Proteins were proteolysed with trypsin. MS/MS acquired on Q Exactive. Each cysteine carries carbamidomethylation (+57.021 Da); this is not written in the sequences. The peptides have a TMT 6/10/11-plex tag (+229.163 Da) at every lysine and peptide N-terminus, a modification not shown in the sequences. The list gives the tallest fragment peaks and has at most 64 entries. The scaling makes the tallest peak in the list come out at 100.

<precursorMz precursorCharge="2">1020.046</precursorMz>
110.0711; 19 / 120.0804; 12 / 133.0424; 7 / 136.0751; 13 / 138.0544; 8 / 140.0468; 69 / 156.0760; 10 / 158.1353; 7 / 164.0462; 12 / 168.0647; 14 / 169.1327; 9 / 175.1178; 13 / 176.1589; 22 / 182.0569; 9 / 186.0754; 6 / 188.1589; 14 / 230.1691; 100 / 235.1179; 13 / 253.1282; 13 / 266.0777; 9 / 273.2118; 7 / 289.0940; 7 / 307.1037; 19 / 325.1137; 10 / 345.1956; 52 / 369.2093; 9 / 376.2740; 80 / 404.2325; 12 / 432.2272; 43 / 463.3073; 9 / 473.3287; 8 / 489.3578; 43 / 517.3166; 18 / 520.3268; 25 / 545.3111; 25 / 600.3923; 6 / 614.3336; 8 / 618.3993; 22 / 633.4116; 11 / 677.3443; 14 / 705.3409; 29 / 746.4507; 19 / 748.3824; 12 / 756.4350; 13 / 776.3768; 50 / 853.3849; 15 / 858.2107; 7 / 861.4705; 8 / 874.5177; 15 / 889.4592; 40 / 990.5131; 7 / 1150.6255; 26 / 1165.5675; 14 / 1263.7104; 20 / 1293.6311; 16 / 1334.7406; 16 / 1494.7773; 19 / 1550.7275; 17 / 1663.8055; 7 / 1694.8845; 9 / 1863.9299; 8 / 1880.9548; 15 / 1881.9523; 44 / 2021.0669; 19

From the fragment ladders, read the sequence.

A neutral mass of 2038.077 Da follows from the precursor at m/z 1020.046 with charge 2+.

y series, reading in from the C-terminus, initial value water plus a proton (19.018):
y1 376.2740: +357.2562 = K(+229.16)
y2 489.3578: +113.0838 = L/I
y3 618.3993: +129.0415 = E
y4 746.4507: +128.0514 = Q
y5 874.5177: +128.0670 = Q
y7 1150.6255: +276.1078 = a gap that may be E + F (this step gives no order)
y8 1263.7104: +113.0849 = L/I
y9 1334.7406: +71.0302 = A
y10 1494.7773: +160.0367 = C(+57.02)
y12 1694.8845: +200.1072 = a gap that may be L/I + S, or T + V (this step gives no order)
The last y ion falls 344.20 short of MH+, which corresponds to D with the terminal +229.16

b ions: N-terminus first, starting mass one proton (1.007):
b1 345.1956: +344.1883 = D with the terminal +229.16
b2 432.2272: +87.0316 = S
b3 545.3111: +113.0839 = L/I
b4 705.3409: +160.0298 = C(+57.02)
b5 776.3768: +71.0359 = A
b6 889.4592: +113.0824 = L/I
b8 1165.5675: +276.1083 = a gap that may be E + F (this step gives no order)
b9 1293.6311: +128.0636 = Q
b11 1550.7275: +257.0964 = a gap that may be C(+57.02) + P, or E + Q (this step gives no order)
b12 1663.8055: +113.0780 = L/I
From the last b ion to the whole peptide (MH+ - H2O): 357.27 = K(+229.16)

Combined: DSLCAL{276.1083}QQELK. These steps give only the mass of each gap. Any L could be I.

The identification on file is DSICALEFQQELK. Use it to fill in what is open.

276.1083: EF, 276.111 by calculation
Peptide mass: 2038.081 Da (calculated).

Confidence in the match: secure
Peak annotations:
y1 376.2740
y2 489.3578
y3 618.3993
y4 746.4507
y5 874.5177
y7 1150.6255
y8 1263.7104
y9 1334.7406
y10 1494.7773
y12 1694.8845
b1 345.1956
b2 432.2272
b3 545.3111
b4 705.3409
b5 776.3768
b6 889.4592
b8 1165.5675
b9 1293.6311
b11 1550.7275
b12 1663.8055
y3-H2O 600.3923
a2 404.2325
a3 517.3166
a4 677.3443
a5 748.3824
a6 861.4705
Imm-F 120.0804
Imm-C(cam) 133.0424
intact tag 230.1691